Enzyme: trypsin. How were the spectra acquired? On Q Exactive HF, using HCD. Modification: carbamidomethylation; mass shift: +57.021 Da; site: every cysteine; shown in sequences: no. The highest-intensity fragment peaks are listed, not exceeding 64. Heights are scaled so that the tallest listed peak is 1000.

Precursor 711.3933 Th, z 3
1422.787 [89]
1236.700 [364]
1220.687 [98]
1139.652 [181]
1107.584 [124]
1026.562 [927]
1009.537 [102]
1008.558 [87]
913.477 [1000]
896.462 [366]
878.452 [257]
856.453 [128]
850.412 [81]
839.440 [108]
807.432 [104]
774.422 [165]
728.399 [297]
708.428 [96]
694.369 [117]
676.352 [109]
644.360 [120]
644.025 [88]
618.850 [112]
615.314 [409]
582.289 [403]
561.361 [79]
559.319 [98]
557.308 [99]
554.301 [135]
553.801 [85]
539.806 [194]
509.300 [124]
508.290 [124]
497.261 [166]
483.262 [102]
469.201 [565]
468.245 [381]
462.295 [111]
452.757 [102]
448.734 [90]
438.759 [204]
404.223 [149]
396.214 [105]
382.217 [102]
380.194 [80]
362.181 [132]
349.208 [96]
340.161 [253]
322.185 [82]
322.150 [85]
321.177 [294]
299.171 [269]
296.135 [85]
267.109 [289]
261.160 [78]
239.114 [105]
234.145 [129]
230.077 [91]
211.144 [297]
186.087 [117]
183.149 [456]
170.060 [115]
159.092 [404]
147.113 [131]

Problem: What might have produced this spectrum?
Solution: TTHELKWPILGQLFFSSK - 99%

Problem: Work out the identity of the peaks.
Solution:
147.113 y1
159.092 imm W
183.149 internal PI-CO
186.087 internal GQ
211.144 internal PI
234.145 y2
239.114 internal TH
261.160 internal LF
267.109 internal HE
299.171 internal LGQ
321.177 y3
322.150 b3-H2O
340.161 b3
362.181 internal HEL-H2O
380.194 internal HEL
448.734 b7^2
468.245 y4
469.201 b4
497.261 b8^2
508.290 internal HELK
553.801 b9^2
557.308 internal ELKW
582.289 b5
615.314 y5
618.850 y11^2
644.025 y16^3
644.360 y16^3 isotope
694.369 b12-NH3^2
728.399 y6
856.453 y7
878.452 b7-H2O
896.462 b7
913.477 y8
1008.558 y9-H2O
1009.537 y9-NH3
1026.562 y9
1139.652 y10
1236.700 y11
1422.787 y12